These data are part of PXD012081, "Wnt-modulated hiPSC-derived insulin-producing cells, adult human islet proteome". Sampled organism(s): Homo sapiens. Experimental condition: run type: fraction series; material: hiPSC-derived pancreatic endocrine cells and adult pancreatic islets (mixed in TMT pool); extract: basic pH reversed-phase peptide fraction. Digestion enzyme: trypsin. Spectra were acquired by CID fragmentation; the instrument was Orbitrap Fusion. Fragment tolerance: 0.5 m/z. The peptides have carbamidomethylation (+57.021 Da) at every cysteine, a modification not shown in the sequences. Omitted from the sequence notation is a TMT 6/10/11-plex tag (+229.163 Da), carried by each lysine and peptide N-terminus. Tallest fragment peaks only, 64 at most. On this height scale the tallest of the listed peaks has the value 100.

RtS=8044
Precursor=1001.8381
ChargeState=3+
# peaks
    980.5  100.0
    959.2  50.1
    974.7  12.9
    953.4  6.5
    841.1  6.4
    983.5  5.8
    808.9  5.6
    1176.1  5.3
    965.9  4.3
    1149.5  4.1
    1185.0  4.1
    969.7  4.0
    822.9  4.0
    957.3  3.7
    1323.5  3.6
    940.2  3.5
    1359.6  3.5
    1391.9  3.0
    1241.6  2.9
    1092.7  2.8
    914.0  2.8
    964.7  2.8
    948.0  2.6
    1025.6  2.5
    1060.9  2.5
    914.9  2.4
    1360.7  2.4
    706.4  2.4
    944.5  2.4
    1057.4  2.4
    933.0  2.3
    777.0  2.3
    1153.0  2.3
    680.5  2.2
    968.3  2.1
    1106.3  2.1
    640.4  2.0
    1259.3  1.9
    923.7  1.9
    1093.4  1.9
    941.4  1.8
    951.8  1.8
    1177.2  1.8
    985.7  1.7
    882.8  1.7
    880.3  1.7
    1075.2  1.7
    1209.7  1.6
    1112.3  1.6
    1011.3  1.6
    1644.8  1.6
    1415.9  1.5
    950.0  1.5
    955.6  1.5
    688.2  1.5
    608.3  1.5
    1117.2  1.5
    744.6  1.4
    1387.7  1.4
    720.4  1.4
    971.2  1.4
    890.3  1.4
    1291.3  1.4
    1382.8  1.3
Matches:
1. EGM[+15.9949]TKEECLQFTANALALAM[+15.9949]ER (very likely, 90%)
Theoretical neutral mass: 3002.4917 Da; Precursor error: +0.3 ppm; Matched intensity: 9%; Species: Homo sapiens; Observed mass: 3002.492 Da
Identified fragments:
y6	706.4
b9^2	777.0
b10^2	841.1
b16^2	1149.5
b17-18^2	1176.1
b17^2	1185.0
b18^2	1241.6